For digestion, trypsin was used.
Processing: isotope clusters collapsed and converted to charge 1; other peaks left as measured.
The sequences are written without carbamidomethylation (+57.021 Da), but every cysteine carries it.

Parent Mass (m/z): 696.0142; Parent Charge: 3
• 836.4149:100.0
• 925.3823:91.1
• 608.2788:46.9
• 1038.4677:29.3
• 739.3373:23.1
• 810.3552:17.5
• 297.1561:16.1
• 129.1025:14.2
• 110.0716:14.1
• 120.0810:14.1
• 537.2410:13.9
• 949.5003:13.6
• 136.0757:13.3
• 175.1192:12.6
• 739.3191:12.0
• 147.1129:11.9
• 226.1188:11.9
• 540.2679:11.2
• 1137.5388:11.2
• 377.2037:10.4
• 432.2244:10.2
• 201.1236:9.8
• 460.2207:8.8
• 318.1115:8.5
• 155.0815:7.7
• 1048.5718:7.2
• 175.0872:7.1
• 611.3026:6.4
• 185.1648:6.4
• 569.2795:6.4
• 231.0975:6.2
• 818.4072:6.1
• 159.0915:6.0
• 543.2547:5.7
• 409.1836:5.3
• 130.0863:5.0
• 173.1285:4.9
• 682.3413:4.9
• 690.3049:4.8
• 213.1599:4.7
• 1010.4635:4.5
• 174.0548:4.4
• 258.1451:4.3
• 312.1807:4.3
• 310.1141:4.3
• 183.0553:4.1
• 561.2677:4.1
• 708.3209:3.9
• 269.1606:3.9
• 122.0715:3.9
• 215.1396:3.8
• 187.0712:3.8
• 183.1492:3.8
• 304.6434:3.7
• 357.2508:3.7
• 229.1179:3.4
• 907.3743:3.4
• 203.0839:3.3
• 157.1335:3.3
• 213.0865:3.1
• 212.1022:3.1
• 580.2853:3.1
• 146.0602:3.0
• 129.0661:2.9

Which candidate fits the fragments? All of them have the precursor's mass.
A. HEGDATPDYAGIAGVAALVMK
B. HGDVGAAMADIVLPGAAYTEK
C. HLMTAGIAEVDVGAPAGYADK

B, HGDVGAAMADIVLPGAAYTEK.

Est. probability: 99%
Fragment assignments:
147.1129,y1
377.2037,y3
540.2679,y4
611.3026,y5
682.3413,y6
836.4149,y8
949.5003,y9
1048.5718,y10
310.1141,b3
409.1836,b4
537.2410,b6
608.2788,b7
304.6434,b7^2+
739.3191,b8
810.3552,b9
925.3823,b10
1038.4677,b11
1137.5388,b12
129.1025,y1-H2O
130.0863,y1-NH3
258.1451,y2-H2O
818.4072,y8-H2O
907.3743,b10-H2O
580.2853,a7
129.0661,GA internal
155.0815,PG internal
185.1648,IV-CO internal
187.0712,AD internal
201.1236,DI-CO internal
203.0839,AM internal
213.0865,TE-H2O internal
213.1599,IV internal
226.1188,PGA internal
229.1179,DI internal
231.0975,TE internal
297.1561,PGAA internal
318.1115,MAD internal
460.2207,PGAAY internal
561.2677,PGAAYT internal
110.0716,H immonium
136.0757,Y immonium